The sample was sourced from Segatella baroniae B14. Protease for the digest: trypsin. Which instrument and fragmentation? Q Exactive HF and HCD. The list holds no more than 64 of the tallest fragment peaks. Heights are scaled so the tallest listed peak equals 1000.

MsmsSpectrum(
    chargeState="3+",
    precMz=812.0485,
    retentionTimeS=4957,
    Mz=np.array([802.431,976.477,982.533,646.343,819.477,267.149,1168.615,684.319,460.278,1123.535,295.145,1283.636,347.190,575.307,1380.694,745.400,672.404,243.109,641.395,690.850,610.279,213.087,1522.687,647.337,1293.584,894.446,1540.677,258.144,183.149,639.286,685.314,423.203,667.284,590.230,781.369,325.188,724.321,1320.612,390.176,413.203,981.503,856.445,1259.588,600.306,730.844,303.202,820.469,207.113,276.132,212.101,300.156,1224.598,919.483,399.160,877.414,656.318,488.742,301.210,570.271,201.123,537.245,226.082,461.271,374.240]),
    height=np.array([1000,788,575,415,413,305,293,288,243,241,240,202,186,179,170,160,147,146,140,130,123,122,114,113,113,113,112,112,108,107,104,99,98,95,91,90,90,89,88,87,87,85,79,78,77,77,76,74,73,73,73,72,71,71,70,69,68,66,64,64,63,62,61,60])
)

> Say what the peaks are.
347.190 y3 +AEK, 460.278 y4 +L, 575.307 y5 +D, 646.343 y6 +A, 745.400 y7 +V, 802.431 y8 +G, 976.477 y9 +C[Propionamide], 488.742 y9^2, 1123.535 y10 +F, 1224.598 y11 +T, 1540.677 y15, 295.145 b2 +FF, 570.271 b4 +FQ, 684.319 b5 +N, 781.369 b6 +P, 894.446 b7 +I, 258.144 y2-18, 1320.612 y13-18, 1522.687 y15-18, 667.284 b5-17, 877.414 b7-17, 1293.584 b12-18, 267.149 a2, 656.318 a5, 201.123 int IS, 212.101 int NP, 243.109 int QN, 276.132 int FQ, 300.156 int ADL, 325.188 int NPI, 390.176 int FQN, 413.203 int PISD, 423.203 int FFQ, 537.245 int FFQN

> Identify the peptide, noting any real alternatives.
{"FFFQNPISDGGTFC[Propionamide]GVADLAEK": "good"}

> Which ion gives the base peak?
The m/z 802.431 peak is y8, meaning the last 8 residues (GVADLAEK), charge 1+.